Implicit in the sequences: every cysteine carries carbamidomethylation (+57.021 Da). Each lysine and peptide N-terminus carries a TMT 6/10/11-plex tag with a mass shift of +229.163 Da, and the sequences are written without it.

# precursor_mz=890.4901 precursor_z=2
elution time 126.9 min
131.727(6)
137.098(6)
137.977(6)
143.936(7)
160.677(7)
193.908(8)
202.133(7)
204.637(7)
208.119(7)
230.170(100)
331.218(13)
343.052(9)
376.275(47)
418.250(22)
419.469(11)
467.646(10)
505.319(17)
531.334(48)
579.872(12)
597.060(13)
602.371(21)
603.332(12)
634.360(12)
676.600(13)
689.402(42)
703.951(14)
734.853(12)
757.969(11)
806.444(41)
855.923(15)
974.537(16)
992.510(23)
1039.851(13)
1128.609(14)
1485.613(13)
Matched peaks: 376.28 y1 +K, 505.32 y2 +E, 634.36 y3 +E, 806.44 y5 +TA, 992.51 y7 +AD, 331.22 b1 +T, 418.25 b2 +S, 531.33 b3 +I, 602.37 b4 +A, 689.40 b5 +S, 974.54 b8 +VAD, 1128.61 b10-H2O, 230.17 intact tag
Candidate sequences:
  TSIASVADTAEEK [confident, 99%]
Modified residues: only the fixed ones
Calculated mass: 1778.9668 Da
Intensity explained: 65%
Source protein: Importin-5 (IPO5, O00410)
Species: Homo sapiens
Cleavage: one end was not made by the enzyme

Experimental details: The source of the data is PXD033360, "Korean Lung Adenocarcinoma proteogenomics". The material is from Homo sapiens. Conditions of this sample: material: lung tissue; clinical group: never-smoker lung adenocarcinoma without EGFR or ALK alteration; extract: tryptic peptides, high-pH reversed-phase fraction, global proteome; fraction: 4. Digestion enzyme: trypsin. MS2 spectra: HCD, acquired on Q Exactive.